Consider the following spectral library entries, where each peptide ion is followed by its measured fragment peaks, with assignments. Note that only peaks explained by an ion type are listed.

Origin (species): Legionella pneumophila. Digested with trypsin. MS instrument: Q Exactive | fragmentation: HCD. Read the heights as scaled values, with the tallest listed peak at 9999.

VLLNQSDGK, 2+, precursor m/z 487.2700
BEGIN PEAKS
101.07=196 immonium Q
129.10=1307 y1-H2O
130.09=314 y1-NH3
147.11=485 y1
185.16=9740 a2
186.12=201 y2-H2O
199.18=765 int(LL-CO)
204.13=1232 y2
213.16=4836 b2
227.18=384 int(LL)
228.13=454 int(LN)
243.11=384 int(NQ)
319.16=618 y3
326.24=199 b3
331.12=163 int(QSD)
356.19=250 int(LNQ)
388.18=174 y4-H2O
406.19=1293 y4
437.73=148 y8 2+
443.22=125 int(LNQS)
445.17=274 int(NQSD)
516.24=411 y5-H2O
517.23=778 y5-NH3
534.25=1111 y5
630.28=201 y6-H2O
631.27=623 y6-NH3
648.29=4555 y6
743.37=419 y7-H2O
744.35=437 y7-NH3
761.38=9999 y7
874.46=2131 y8
END PEAKS
Chance of being right: 0.99

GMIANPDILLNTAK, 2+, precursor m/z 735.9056
BEGIN PEAKS
129.10=827 y1-H2O
147.11=504 y1
157.13=610 int(IA-CO)
161.07=1277 a2
185.13=1644 int(IA)
189.07=3044 b2
201.12=559 y2-NH3
216.10=529 int(NT)
299.17=1104 int(IAN)
302.15=4260 b3
326.17=755 int(PDI)
341.22=504 int(LLN)
373.19=1038 b4
433.24=1714 y4
439.26=543 int(PDIL)
470.21=542 b5-NH3
492.79=1064 y9 2+
546.33=1440 y5
552.34=609 int(PDILL)
659.41=1687 y6
772.49=1087 y7
887.52=600 y8
984.57=9999 y9
1098.62=2398 y10
1169.65=2101 y11
END PEAKS
Chance of being right: 0.99

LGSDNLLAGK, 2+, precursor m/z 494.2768
BEGIN PEAKS
129.10=4636 y1-H2O
130.09=794 y1-NH3
143.12=2047 a2
147.11=1727 y1
171.11=4458 b2
186.12=688 y2-H2O
200.14=832 int(NL-CO)
204.13=2995 y2
228.13=609 int(NL)
240.13=907 b3-H2O
258.14=532 b3
275.17=4965 y3
341.22=395 int(NLL)
388.26=2976 y4
428.73=518 y9-H2O 2+
430.19=530 int(SDNL)
470.19=890 b5-NH3
487.21=611 b5
501.34=948 y5
572.30=394 a6
583.27=508 b6-NH3
600.30=579 b6
615.38=1891 y6
730.41=1345 y7
817.44=4321 y8
856.45=1478 y9-H2O
874.46=9999 y9
END PEAKS
Chance of being right: 0.99

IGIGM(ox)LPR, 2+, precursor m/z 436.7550
BEGIN PEAKS
143.12=2229 a2
171.11=2961 b2
175.12=703 y1
205.06=199 int(GM(ox))
228.13=512 int(GIG)
255.14=568 y2-NH3
272.17=1302 y2
284.20=215 b3
318.15=219 int(IGM(ox))
319.70=361 y6-CH4SO 2+
351.70=859 y6 2+
375.17=214 int(GIGM(ox))
385.26=885 y3
424.25=215 b5-CH4SO
468.29=455 y4-CH4SO
488.25=181 b5
525.31=5224 y5-CH4SO
532.29=1024 y4
589.31=9203 y5
638.40=1920 y6-CH4SO
695.42=6933 y7-CH4SO
702.40=1806 y6
759.42=9999 y7
END PEAKS
Chance of being right: 0.99

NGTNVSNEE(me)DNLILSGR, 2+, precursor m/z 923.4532
BEGIN PEAKS
172.07=1719 b2
175.12=1216 y1
186.12=1165 int(NV-CO)
200.14=989 int(NL-CO)
201.12=1777 int(LS)
214.12=911 int(NV)
216.10=1627 int(TN)
228.13=1611 int(NL)
232.14=2695 y2
255.11=2367 b3-H2O
273.12=1634 b3
319.17=5917 y3
369.15=1871 b4-H2O
370.14=1465 b4-NH3
387.16=2042 b4
432.26=8202 y4
469.20=1899 b5-NH3
486.23=2780 b5
545.34=3203 y5
658.42=841 y6
772.47=2600 y7
887.49=2435 y8
1030.55=3679 y9
1159.60=2510 y10
1273.64=3156 y11
1343.65=843 y12-NH3
1360.67=9999 y12
1459.74=1616 y13
1573.78=1158 y14
END PEAKS
Chance of being right: 0.90

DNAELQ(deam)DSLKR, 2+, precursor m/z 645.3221
BEGIN PEAKS
175.12=5009 y1
230.08=9999 b2
301.11=4495 b3
430.16=2688 b4
503.33=3215 y4
530.79=2642 y9 2+
618.36=3246 y5
636.81=2742 precursor-NH3 2+
747.40=7252 y6
860.48=8501 y7
989.53=5039 y8
1060.56=3190 y9
END PEAKS
Chance of being right: 0.99